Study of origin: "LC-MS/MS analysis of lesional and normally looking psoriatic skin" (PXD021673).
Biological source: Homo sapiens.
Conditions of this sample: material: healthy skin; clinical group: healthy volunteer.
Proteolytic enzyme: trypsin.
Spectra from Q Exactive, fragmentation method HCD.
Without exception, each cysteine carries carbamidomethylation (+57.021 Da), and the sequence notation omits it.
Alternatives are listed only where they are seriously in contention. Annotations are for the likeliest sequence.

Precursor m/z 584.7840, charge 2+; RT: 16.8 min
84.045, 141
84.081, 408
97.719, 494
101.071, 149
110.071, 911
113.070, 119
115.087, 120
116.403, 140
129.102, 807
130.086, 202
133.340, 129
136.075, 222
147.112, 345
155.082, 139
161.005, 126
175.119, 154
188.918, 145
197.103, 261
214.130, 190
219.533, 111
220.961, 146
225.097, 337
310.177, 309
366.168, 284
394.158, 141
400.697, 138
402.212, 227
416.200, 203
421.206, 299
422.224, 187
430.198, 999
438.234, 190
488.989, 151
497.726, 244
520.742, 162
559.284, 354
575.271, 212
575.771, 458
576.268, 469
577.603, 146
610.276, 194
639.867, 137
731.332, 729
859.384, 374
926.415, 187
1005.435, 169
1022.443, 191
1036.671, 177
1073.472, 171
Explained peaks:
- y1, 147.112
- y2, 310.177
- y3, 438.234
- y5, 610.276
- b2, 214.130
- b4, 422.224
- b5, 559.284
- b7, 731.332
- b7^2+, 366.168
- b8, 859.384
- b8^2+, 430.198
- b9, 1022.443
- y1-H2O, 129.102
- y1-NH3, 130.086
- y3-NH3, 421.206
- b2-NH3, 197.103
- b9-NH3, 1005.435
- precursor-H2O^2+, 575.771
- precursor-NH3^2+, 576.268
- immonium Q-NH3, 84.045
- immonium K-NH3, 84.081
- immonium Q, 101.071
- immonium H, 110.071
- immonium Y, 136.075
Proposed sequence: GRHAHGDQYK (very high)
Mods: none
Chemical formula: C49H73N19O15
Calculated monoisotopic mass: 1167.5534 Da
Protein: Isocitrate dehydrogenase [NADP], mitochondrial (IDH2, P48735)
Position in protein: 171-180
Species: Homo sapiens
Observed mass: 1167.553 Da